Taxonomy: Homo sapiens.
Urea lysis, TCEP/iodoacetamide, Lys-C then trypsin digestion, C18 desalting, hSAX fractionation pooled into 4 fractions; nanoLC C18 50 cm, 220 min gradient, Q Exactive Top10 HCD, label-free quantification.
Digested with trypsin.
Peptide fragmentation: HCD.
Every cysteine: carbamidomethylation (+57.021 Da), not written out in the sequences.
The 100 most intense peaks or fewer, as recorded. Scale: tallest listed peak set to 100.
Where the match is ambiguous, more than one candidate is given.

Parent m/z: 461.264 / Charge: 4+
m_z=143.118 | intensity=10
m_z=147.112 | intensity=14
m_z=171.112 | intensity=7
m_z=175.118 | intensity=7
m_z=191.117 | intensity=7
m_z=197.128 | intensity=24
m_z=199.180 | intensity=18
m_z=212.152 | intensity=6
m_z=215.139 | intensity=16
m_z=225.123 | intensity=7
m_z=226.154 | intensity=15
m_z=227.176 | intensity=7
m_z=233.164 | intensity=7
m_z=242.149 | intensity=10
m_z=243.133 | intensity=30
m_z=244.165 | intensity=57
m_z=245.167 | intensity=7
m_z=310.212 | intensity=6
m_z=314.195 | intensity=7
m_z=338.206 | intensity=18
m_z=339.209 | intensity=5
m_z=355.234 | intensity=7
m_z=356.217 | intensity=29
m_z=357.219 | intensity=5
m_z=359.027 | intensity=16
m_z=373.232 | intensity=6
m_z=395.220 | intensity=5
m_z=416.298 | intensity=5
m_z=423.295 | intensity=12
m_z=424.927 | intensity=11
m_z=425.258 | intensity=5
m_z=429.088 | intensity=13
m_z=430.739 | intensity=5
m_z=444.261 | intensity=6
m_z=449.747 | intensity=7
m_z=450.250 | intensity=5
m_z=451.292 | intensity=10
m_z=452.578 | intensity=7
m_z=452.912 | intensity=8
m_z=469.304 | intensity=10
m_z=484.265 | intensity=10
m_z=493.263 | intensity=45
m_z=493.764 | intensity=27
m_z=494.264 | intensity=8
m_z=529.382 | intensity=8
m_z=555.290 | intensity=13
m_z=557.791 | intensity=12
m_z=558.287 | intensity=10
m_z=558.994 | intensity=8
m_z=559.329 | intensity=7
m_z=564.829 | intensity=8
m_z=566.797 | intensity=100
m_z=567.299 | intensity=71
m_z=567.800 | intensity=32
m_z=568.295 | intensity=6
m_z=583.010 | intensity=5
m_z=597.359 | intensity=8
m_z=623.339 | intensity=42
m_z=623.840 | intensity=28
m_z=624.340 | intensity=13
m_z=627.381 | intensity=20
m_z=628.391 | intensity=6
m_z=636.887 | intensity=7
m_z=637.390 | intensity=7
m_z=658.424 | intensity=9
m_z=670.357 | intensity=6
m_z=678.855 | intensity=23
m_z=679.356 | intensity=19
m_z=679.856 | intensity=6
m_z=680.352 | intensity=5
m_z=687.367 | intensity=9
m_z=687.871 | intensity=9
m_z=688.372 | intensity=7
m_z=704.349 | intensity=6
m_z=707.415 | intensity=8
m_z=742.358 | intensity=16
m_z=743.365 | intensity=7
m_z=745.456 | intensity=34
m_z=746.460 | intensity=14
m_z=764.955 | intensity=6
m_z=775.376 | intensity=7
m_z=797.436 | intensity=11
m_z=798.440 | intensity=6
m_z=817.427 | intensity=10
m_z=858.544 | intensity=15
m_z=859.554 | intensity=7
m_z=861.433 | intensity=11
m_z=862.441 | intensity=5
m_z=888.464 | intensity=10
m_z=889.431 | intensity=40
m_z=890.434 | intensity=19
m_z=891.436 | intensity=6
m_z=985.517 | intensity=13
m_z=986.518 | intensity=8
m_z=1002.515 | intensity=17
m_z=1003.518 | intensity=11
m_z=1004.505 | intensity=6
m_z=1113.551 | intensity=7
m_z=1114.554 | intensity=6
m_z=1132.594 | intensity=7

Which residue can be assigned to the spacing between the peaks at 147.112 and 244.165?
The step is 97.053; proline (P) has residue mass 97.053 and matches it.

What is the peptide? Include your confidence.
1. ELLIQIFSTPRYHPK 99%

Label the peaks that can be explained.
147.112 = y1, 191.117 = y3++, 199.180 = internal-LL-CO, 215.139 = a2, 225.123 = b2-H2O, 226.154 = y2-H2O, 227.176 = internal-LL, 242.149 = internal-IQ, 243.133 = b2, 244.165 = y2, 245.167 = y2 13C, 338.206 = b3-H2O, 339.209 = b3-H2O 13C, 355.234 = internal-LIQ, 356.217 = b3, 357.219 = b3 13C, 449.747 = y7++, 450.250 = y7++ 13C, 451.292 = b4-H2O, 469.304 = b4, 493.263 = y8++, 493.764 = y8++ 13C, 494.264 = y8++ 13C2, 557.791 = y9-H2O++, 566.797 = y9++, 567.299 = y9++ 13C, 567.800 = y9++ 13C2, 597.359 = b5, 623.339 = y10++, 623.840 = y10++ 13C, 624.340 = y10++ 13C2, 678.855 = y11-NH3++, 679.356 = y11-NH3++ 13C, 679.856 = y11-NH3++ 13C2, 680.352 = y11-NH3++ 13C3, 687.367 = y11++, 687.871 = y11++ 13C, 688.372 = y11++ 13C2, 797.436 = y6, 798.440 = y6 13C, 985.517 = y8, 986.518 = y8 13C, 1132.594 = y9

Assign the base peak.
m/z 566.797, ion y9++, the last 9 residues (FSTPRYHPK), charge 2+.

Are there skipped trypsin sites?
Yes; the enzyme missed 1, after R11.

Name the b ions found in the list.
b2, b3, b4 and b5.

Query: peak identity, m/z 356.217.
Ion: b3. m/z: 356.217. Corresponds to the first 3 residues (ELL), charge 1+.